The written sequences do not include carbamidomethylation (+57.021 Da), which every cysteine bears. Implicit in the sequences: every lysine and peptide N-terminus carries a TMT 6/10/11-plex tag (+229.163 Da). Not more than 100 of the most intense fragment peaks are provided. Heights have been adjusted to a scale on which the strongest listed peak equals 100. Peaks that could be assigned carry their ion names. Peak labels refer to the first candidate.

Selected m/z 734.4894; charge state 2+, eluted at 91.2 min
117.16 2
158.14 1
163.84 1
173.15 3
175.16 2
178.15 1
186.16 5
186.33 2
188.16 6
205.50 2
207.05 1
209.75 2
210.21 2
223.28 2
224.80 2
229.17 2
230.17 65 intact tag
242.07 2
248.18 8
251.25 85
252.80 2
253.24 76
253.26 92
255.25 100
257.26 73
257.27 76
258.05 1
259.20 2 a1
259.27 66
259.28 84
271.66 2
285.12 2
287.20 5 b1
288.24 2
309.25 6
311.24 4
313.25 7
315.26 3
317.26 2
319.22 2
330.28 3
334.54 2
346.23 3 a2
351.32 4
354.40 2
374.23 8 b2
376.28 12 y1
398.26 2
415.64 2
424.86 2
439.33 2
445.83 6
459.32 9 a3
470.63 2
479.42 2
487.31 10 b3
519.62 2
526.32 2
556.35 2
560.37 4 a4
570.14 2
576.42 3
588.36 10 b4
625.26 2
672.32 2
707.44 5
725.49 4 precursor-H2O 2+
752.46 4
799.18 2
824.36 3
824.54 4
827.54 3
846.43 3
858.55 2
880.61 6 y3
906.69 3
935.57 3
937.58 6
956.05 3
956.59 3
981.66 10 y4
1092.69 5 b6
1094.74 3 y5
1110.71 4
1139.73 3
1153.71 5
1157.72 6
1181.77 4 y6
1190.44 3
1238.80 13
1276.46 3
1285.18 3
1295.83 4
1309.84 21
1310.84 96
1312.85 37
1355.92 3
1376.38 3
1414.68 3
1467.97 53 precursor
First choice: GSLTFKK (highly likely)
Modified residues: only the fixed ones
Elemental formula: C60[13C]12H121N12[15N]3O16
Theoretical neutral mass: 1466.9429 Da
Intensity explained: 17%
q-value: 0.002
Stretches of unproven order: F5-K6

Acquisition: The origin of the sample is Mytilus galloprovincialis. Sample details: material: oocytes; multiplexed conditions: seawater control, DMSO 1.5 M, ethylene glycol 1.5 M, each cryoprotectant with flash freezing or monitored slow freezing; fraction: 8. Protease for the digest: trypsin. The mass spectrometer was LTQ Orbitrap Elite.